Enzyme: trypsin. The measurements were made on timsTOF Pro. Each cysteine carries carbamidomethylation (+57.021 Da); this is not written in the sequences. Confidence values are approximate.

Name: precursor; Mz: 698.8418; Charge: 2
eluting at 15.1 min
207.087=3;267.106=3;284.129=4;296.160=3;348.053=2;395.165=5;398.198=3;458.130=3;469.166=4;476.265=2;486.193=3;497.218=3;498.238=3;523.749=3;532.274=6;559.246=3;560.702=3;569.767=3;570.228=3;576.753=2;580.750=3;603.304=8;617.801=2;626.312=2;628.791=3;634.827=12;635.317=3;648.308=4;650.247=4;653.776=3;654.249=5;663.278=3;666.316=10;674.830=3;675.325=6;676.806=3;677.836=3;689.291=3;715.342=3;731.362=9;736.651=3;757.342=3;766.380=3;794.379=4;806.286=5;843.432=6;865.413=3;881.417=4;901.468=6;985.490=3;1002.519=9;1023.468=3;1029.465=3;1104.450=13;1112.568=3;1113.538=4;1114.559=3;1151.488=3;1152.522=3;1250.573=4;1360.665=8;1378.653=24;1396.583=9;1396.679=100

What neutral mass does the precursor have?
Take the m/z, subtract 1.00728, multiply what remains by 2, and you get 1395.669 Da.

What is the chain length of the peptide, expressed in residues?
It contains 13 residues.

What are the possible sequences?
#1 (ac)-SHQTGIQAGNDVK: firm

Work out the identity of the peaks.
b2 at 267.106, b3 at 395.165, y5 at 532.274, y6 at 603.304, b6-H2O at 648.308, b6 at 666.316, y7 at 731.362, a7 at 766.380, b7 at 794.379, b8 at 865.413, y9 at 901.468, y10-NH3 at 985.490, y10 at 1002.519, y11-H2O at 1112.568, y11-NH3 at 1113.538, b11 at 1151.488, b12 at 1250.573, precursor at 1396.679